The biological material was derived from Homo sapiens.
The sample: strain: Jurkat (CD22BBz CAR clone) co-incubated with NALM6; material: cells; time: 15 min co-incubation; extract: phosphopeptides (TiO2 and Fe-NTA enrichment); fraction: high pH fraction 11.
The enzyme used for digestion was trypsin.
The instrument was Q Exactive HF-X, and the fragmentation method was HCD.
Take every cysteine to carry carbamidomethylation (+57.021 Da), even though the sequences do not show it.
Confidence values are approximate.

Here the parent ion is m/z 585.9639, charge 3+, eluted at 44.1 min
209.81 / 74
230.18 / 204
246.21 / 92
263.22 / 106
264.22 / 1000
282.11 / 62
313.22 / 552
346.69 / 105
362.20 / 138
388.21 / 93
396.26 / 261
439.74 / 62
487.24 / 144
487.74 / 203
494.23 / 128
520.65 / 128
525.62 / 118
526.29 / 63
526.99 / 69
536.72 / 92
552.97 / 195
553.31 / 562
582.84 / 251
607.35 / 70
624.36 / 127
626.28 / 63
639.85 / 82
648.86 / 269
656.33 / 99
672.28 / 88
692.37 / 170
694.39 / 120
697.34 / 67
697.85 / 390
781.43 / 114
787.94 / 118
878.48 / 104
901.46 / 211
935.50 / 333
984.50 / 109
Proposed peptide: T[+79.9663]PK[+4.0251]T[+79.9663]PK[+4.0251]GPSSVEDIK[+4.0251]
Match probability: 0.99
Other candidates: n/a
PTMs: phosphorylation on T1, a SILAC label on K3, phosphorylation on T4, a SILAC label on K6 and a SILAC label on K15
Elemental formula: C69H108[2H]12N18O30P2
Calculated mass: 1754.8646 Da
Error: +3.0 ppm
Intensity explained: 62%
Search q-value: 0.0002
Source protein: Nucleophosmin (NPM1, P06748)
Organism: Homo sapiens
Neutral mass: 1754.870 Da
Fragment annotation: int(PK[+4.0251]) 230.18, y2-H2O 246.21, y2 264.22, b3-H3PO4 313.22, b6-H3PO4^2 362.20, y8^2 439.74, b4-H3PO4 494.23, y14^3 525.62, prec-H3PO4^3 553.31, y11^2 582.84, y5 607.35, y12-H3PO4^2 624.36, y6 694.39, b13-H3PO4^2 697.85, y7 781.43, y14^2 787.94, y8 878.48, y9 935.50